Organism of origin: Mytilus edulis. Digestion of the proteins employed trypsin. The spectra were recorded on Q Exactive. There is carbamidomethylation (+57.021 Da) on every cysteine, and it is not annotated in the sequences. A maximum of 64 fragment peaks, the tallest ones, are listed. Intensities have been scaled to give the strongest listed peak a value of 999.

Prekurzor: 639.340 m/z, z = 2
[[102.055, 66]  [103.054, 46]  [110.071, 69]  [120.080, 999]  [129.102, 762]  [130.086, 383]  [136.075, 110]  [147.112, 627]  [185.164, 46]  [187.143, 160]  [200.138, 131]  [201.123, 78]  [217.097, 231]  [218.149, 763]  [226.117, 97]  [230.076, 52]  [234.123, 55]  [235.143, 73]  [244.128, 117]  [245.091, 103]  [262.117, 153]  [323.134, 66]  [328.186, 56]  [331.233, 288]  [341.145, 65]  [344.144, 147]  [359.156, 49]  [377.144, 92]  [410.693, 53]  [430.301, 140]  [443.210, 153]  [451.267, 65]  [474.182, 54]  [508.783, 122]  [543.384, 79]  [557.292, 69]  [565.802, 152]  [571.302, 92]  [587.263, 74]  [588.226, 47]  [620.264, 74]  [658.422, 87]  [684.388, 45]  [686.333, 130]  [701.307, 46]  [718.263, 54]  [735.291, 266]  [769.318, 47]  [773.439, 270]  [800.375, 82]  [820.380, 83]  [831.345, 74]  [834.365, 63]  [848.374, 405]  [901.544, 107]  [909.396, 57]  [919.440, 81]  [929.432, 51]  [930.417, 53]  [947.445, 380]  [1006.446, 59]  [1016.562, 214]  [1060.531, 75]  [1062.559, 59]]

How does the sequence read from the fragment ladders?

Since the precursor at m/z 639.340 has charge 2+, its neutral mass is 1276.665 Da.

y series, C-terminal residue first, counted from water plus a proton (19.018):
y1 147.112: +128.094 = K
y2 218.149: +71.037 = A
y3 331.233: +113.084 = L/I
y4 430.301: +99.068 = V
y5 543.384: +113.083 = L/I
y7 773.439: +230.055 = perhaps D + D
y9 1016.562: +243.123 = perhaps D + K, or R + S (order unknown)
End of the y ladder to MH+: 261.11 = perhaps F + N (order unknown)

b series from the N-terminal end, starting value H+ (1.007):
b2 262.117: +261.110 = perhaps F + N (order unknown)
b3 377.144: +115.027 = D
b5 620.264: +243.120 = perhaps D + K, or G + W, or R + S (order unknown)
b6 735.291: +115.027 = D
b7 848.374: +113.083 = L/I
b8 947.445: +99.071 = V
b9 1060.531: +113.086 = L/I
Delta (MH+ - H2O - last b): 199.13 = perhaps A + K (order unknown)

From b 377.144, y 773.439 and the neutral mass: 128.10 = K
From b 620.264, y 773.439 and the neutral mass: 115.02 = D

Result: {261.110}DKDDLVLAK, incomplete where a mass is shown. L stands for leucine or isoleucine, which have the same mass.

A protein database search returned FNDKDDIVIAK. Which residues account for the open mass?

261.110: FN, 261.111 by calculation
The whole peptide comes to 1276.666 Da, against 1276.665 measured.

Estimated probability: 0.99
Annotation:
mz,ion
120.080,immonium F
129.102,y(1)-H2O
130.086,y(1)-NH3
147.112,y(1)
200.138,y(2)-H2O
201.123,y(2)-NH3
218.149,y(2)
230.076,internal-ND
234.123,a(2)
244.128,internal-DK
245.091,b(2)-NH3
262.117,b(2)
328.186,internal-DIV
331.233,y(3)
344.144,internal-DDI
359.156,internal-DKD
377.144,b(3)
430.301,y(4)
443.210,internal-DDIV
451.267,y(8)(2+)
474.182,internal-DKDD
508.783,y(9)(2+)
543.384,y(5)
565.802,y(10)(2+)
620.264,b(5)
718.263,b(6)-NH3
735.291,b(6)
773.439,y(7)
820.380,a(7)
831.345,b(7)-NH3
848.374,b(7)
929.432,b(8)-H2O
930.417,b(8)-NH3
947.445,b(8)
1016.562,y(9)
1060.531,b(9)